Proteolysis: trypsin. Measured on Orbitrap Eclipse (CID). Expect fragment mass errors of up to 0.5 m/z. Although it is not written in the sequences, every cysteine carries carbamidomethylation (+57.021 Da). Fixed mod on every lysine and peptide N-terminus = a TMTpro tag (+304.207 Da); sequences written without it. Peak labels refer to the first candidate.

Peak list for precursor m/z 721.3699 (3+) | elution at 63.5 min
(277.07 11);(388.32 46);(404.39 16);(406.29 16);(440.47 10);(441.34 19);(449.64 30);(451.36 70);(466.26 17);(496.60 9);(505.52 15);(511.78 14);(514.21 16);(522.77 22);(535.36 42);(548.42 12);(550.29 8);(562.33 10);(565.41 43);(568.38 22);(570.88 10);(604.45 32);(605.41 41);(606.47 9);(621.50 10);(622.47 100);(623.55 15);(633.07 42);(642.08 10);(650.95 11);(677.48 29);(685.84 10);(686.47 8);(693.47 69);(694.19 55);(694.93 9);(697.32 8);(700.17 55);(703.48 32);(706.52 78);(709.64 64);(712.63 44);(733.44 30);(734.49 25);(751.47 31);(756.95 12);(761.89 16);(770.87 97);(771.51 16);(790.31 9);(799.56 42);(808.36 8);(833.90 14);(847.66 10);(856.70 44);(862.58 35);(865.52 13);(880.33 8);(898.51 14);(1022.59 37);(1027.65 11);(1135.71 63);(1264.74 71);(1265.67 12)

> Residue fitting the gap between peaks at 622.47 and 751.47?
Gap of 129.00 observed, consistent with residue mass 129.04 for glutamate (E).

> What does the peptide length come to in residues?
A total of 13 residues.

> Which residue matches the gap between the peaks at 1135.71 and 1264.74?
The interval measures 129.03 and matches glutamate (E), residue mass 129.04.

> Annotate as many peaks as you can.
451.36 y1, 565.41 y2, 622.47 y3, 751.47 y4, 898.51 y5, 1027.65 y6, 514.21 y6++, 570.88 y7++, 650.95 y8++, 404.39 b1, 604.45 b3, 733.44 b4, 862.58 b5, 1022.59 b6, 511.78 b6++, 1135.71 b7, 568.38 b7++, 1264.74 b8, 633.07 b8++, 706.52 b9++, 770.87 b10++, 799.56 b11++, 856.70 b12++, 548.42 y2-NH3, 761.89 b10-H2O++, 847.66 b12-H2O++, 505.52 b2 or y6-H2O++, 623.55 y3 isotope, 1265.67 b8 isotope

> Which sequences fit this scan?
1) VTVEECLEM(+15.99)EGNK	very high

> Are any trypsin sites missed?
No missed sites.

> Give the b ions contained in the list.
b1, b3, b4, b5, b6, b7, b8, b9, b10, b11 and b12.